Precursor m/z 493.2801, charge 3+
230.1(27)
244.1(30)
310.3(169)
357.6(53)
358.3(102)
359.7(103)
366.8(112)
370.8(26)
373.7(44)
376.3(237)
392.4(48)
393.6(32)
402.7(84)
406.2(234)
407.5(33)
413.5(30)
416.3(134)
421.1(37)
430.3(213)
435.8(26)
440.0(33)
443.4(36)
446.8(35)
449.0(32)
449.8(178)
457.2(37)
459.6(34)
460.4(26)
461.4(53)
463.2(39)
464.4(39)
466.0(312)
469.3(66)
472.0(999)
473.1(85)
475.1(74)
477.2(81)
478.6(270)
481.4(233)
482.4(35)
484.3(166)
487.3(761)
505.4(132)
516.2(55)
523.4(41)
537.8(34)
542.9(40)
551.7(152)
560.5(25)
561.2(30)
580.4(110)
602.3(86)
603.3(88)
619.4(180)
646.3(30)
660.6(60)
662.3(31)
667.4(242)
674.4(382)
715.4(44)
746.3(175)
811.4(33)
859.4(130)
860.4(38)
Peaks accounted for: {"y1": 376.3, "y2": 523.4, "y3": 580.4, "y4": 667.4, "y5^2": 402.7, "b3": 561.2, "b4": 674.4, "b5": 811.4, "b5^2": 406.2, "b6^2": 449.8, "b7^2": 478.6, "b8^2": 551.7, "y1-H2O": 358.3, "y2-H2O": 505.4, "parent-H2O^3": 487.3}
Best match: [+229.1629]-SPFLHSGM[+15.9949]K[+229.1629] (0.98)
Theoretical neutral mass: 1476.8165 Da
Precursor mass error: +1.4 ppm
Bond coverage: 6 of 8
Protein: AT-rich interactive domain-containing protein 1A (ARID1A, O14497)
Location: 1604-1612
Protein's organism: Homo sapiens
Residues whose order the peaks leave open: S1-F3

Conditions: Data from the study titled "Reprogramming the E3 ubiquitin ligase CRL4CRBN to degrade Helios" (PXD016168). The specimen is from Homo sapiens. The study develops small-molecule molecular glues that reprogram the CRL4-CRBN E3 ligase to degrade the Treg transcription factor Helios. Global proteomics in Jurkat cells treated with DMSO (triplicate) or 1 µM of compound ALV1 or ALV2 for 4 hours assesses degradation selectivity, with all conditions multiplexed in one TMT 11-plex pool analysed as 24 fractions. Sample details: run type: fraction series; strain: Jurkat; material: cells; health: T-cell acute lymphoblastic leukemia cell line; time: 4 hours; tmt channels: vehicle (DMSO) x3, ALV1 1 µM, ALV2 1 µM; fraction: 7. Digestion of the proteins employed trypsin. Acquired on Orbitrap Fusion Lumos with CID. Fragment m/z values are accurate only to about 0.5.